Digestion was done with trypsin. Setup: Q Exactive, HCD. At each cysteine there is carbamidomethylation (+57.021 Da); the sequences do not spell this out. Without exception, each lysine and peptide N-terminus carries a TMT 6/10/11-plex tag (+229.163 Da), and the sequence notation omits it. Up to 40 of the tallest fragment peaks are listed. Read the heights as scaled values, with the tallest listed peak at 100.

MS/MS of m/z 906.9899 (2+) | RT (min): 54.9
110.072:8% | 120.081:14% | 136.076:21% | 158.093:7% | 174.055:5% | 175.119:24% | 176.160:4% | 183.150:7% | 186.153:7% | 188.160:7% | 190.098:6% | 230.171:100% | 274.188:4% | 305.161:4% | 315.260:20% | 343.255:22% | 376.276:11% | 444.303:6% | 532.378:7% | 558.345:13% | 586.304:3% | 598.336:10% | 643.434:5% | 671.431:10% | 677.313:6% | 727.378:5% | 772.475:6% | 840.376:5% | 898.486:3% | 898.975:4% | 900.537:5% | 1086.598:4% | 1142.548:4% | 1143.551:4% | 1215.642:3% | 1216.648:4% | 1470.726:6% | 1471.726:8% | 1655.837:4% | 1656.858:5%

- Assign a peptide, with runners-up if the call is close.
  ITNLTQGEEYLFR
P(correct): 99%

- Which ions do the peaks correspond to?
  120.081 F immonium
136.076 Y immonium
158.093 y1-NH3
175.119 y1
230.171 intact tag
305.161 y2-NH3
315.260 a1
343.255 b1
444.303 b2
558.345 b3
598.336 y4
643.434 a4
671.431 b4
727.378 y5
772.475 b5
900.537 b6
1086.598 b8
1142.548 y9
1143.551 y9+i
1215.642 b9
1216.648 b9+i
1470.726 y12
1471.726 y12+i

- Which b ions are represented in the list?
  b1, b2, b3, b4, b5, b6, b8 and b9.